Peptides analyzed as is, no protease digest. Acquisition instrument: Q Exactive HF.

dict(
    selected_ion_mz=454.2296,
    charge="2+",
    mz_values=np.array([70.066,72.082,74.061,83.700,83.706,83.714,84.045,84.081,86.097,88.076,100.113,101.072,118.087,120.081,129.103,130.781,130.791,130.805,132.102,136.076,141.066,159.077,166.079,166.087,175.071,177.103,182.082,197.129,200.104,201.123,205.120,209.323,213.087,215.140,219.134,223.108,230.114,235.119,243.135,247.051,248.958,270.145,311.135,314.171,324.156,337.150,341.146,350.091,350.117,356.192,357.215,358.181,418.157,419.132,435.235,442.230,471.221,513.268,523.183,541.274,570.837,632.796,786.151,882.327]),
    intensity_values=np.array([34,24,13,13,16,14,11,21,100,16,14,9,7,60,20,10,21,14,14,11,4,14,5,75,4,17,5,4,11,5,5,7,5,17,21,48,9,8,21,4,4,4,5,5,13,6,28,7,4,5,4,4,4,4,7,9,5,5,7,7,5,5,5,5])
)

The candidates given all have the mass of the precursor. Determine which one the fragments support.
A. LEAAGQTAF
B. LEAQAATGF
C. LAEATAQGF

Select B (LEAQAATGF). Ion types: b and y; matched: 4 for A, 7 for B and 3 for C.

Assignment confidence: almost certain, 99%
Fragment ions: T immonium at 74.061 | E-H2O immonium at 84.045 | L/I immonium at 86.097 | Q immonium at 101.072 | F immonium at 120.081 | y1 at 166.087 | a2 at 215.140 | y2 at 223.108 | int ATG at 230.114 | b2 at 243.135 | b3 at 314.171 | y3 at 324.156 | b4 at 442.230 | b5 at 513.268